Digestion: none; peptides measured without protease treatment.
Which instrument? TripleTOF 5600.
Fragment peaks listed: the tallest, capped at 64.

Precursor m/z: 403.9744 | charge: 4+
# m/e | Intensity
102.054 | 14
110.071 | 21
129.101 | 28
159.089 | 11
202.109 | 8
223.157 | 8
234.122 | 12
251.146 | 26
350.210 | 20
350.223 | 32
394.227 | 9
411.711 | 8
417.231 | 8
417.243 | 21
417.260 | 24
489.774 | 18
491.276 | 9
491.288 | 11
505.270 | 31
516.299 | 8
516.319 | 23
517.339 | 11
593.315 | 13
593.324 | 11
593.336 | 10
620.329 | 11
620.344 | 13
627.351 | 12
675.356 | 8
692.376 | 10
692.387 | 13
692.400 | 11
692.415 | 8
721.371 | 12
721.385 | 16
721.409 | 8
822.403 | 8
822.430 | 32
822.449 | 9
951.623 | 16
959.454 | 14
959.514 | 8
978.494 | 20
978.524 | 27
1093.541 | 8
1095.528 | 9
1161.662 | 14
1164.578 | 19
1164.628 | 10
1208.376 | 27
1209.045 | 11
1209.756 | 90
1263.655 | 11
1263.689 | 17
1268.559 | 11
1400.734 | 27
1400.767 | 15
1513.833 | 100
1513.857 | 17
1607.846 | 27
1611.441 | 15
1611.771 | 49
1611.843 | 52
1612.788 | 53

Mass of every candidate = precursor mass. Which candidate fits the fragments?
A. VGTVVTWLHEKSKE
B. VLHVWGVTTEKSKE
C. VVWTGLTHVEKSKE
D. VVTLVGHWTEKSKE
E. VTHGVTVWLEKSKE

Option B: VLHVWGVTTEKSKE.

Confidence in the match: confident
Peaks accounted for:
mz,ion
102.05,immonium E
110.07,immonium H
159.09,immonium W
350.22,b3
411.71,y7^2
489.77,y9^2
491.29,y4
505.27,y13^3
620.33,y5
692.38,y12-NH3^2
692.39,b6
721.37,y6
822.43,y7
978.52,y9
1164.58,y10
1263.66,y11
1400.73,y12
1513.83,y13